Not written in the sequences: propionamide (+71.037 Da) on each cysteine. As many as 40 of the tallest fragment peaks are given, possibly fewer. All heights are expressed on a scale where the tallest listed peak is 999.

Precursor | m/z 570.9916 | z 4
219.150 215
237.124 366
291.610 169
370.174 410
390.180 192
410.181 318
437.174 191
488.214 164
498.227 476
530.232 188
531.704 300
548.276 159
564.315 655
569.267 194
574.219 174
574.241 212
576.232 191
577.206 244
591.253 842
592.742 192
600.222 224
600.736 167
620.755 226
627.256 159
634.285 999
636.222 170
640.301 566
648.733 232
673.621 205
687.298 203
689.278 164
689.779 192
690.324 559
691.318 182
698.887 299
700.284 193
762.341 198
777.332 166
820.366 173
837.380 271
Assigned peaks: y3 (390.180), y5 (591.253), y6 (690.324), y7 (837.380), y12²⁺ (689.278), b6 (634.285), b8 (762.341), y5-NH3 (574.219), y7-NH3 (820.366), b5-H2O (488.214), b7-H2O (687.298), a2 (237.124), int. PSGQ (370.174), int. SNHA (410.181), y12²⁺ isotope (689.779)
Proposed sequence: YTPSGQAGAAASESLFVSNHAY plus an iron(III) ion in place of three protons (+52.911 Da), site not determined, probability 40%
Measured neutral mass: 2279.937 Da

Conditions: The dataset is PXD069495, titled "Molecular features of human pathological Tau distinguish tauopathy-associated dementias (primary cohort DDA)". Organism of origin: Homo sapiens. The sample: material: cerebral cortex; clinical group: chronic traumatic encephalopathy; extract: sarkosyl-insoluble fraction. The proteins were cleaved with trypsin. Source instrument: timsTOF Pro.